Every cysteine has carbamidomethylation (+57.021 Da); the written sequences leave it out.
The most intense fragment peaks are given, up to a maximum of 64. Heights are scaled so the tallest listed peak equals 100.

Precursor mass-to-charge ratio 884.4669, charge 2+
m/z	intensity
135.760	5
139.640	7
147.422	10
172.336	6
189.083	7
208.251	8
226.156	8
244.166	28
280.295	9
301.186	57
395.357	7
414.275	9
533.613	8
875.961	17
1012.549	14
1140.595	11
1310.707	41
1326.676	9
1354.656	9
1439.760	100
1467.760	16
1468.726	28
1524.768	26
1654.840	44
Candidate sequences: none found
Measured neutral mass: 1766.919 Da

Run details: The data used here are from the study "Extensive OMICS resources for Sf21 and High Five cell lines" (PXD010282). The study covers Spodoptera frugiperda and Trichoplusia ni. Enzymatic digestion was performed using trypsin. Fragment m/z values are singly charged equivalents where a charge could be assigned, and as recorded otherwise.